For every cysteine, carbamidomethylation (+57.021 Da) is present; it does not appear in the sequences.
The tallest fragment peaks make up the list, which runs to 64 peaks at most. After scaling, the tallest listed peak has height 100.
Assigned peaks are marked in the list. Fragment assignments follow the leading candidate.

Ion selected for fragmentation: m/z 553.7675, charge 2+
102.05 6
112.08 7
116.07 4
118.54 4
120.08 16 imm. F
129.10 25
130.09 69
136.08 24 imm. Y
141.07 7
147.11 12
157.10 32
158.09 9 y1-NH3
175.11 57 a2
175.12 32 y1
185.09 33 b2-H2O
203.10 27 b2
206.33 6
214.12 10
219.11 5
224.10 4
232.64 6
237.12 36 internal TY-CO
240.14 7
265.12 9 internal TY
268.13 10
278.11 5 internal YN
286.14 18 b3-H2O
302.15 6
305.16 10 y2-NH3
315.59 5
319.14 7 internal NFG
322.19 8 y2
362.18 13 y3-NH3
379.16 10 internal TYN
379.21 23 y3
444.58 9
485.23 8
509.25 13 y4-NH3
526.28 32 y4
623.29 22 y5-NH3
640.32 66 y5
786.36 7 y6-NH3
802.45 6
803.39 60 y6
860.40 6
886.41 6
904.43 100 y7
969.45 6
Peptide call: TTTYNFGFR 99%
Mods: none
Molecular formula: C51H71N13O15
Calculated mass: 1105.5193 Da
Error: +1.1 ppm
Matched intensity: 71%
Bond coverage: 7 of 8
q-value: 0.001
Precursor neutral mass: 1105.520 Da
Residues whose order the peaks leave open: none

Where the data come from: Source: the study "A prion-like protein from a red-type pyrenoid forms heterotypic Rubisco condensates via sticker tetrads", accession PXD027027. Species sampled: Phaeodactylum tricornutum CCAP 1055/1. Sample conditions: strain: CCAP 1055/1; material: cells, soluble lysate fraction; extract: anti-Rubisco co-immunoprecipitation. Protein digestion was performed with trypsin. How were the spectra acquired? On Q Exactive, using HCD.